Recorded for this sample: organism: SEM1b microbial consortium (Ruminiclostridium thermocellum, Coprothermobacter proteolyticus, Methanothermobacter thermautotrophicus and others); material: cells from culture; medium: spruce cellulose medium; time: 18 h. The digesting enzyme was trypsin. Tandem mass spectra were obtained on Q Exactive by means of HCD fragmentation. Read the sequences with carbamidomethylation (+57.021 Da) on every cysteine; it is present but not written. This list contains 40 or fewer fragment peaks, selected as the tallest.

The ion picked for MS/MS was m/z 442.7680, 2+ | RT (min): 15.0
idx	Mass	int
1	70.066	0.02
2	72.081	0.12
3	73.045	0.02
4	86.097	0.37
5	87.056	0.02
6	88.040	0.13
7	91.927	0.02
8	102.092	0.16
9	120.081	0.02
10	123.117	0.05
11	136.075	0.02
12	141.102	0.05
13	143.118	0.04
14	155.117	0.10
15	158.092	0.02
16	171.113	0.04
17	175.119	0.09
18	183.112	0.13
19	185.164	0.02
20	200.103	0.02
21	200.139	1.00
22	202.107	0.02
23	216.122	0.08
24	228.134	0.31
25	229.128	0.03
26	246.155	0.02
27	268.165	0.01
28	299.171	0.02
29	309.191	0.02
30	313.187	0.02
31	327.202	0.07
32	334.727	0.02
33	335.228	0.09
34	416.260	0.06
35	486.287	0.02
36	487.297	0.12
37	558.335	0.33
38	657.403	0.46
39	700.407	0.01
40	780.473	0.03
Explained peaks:
imm. V	72.081
imm. L/I	86.097
a1+	87.056
int(VA-CO)	143.118
y1-NH3+	158.092
int(VA)	171.113
y1+	175.119
int(AAG)	200.103
a2+	200.139
b2+	228.134
y2-NH3+	229.128
y2+	246.155
int(VAAG)	299.171
b3-H2O+	309.191
int(AAGL)	313.187
b3+	327.202
y4+	416.260
y5+	487.297
y6+	558.335
y7+	657.403
Putative peptide: NIVAAGLAR
Est. probability: 99%
Could also be: none
Formula: C38H69N13O11 | Precursor error: -2.8 ppm | Explained intensity: 76% | Cleavages seen: 6 of 8 | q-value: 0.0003 | Order taken from the database: N1-I2, G6-L7